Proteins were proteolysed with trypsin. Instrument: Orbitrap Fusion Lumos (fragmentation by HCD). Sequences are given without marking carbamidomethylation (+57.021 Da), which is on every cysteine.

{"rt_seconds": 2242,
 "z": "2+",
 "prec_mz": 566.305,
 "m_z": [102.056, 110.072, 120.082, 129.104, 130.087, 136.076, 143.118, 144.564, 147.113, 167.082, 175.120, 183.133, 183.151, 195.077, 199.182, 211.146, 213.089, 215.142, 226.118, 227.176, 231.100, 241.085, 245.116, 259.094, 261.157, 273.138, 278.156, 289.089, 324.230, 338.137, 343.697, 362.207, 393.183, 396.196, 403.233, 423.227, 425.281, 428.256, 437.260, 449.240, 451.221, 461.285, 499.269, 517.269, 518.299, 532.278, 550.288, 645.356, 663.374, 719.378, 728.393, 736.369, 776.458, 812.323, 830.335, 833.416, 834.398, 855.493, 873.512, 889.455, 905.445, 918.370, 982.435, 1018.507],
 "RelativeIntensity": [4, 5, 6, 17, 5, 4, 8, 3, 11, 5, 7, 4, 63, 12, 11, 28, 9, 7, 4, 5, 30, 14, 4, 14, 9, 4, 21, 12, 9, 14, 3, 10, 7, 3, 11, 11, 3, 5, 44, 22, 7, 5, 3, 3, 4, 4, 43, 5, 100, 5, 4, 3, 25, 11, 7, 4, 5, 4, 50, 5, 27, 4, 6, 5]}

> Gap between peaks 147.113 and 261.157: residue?
Gap of 114.044 observed, consistent with residue mass 114.043 for asparagine (N).

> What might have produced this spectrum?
{"EEPILTSTNK": "secure, 99%"}

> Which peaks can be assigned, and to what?
102.056 -> a1; 129.104 -> y1-H2O; 130.087 -> y1-NH3; 147.113 -> y1; 183.151 -> PI-CO internal; 199.182 -> IL-CO internal; 211.146 -> PI internal; 215.142 -> LT internal; 227.176 -> IL internal; 231.100 -> a2; 241.085 -> b2-H2O; 259.094 -> b2; 261.157 -> y2; 324.230 -> PIL internal; 338.137 -> b3-H2O; 362.207 -> y3; 425.281 -> PILT internal; 428.256 -> y8-H2O++; 437.260 -> y8++; 449.240 -> y4; 451.221 -> b4-H2O; 532.278 -> y5-H2O; 550.288 -> y5; 663.374 -> y6; 776.458 -> y7; 855.493 -> y8-H2O; 873.512 -> y8

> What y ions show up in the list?
y1, y2, y3, y4, y5, y6, y7 and y8.

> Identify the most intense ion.
The peak at m/z 663.374 is assigned to y6, which represents the last 6 residues (LTSTNK), charge 1+.

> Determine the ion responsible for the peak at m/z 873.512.
m/z: 873.512 | Ion: y8 | Description: the last 8 residues (PILTSTNK), charge 1+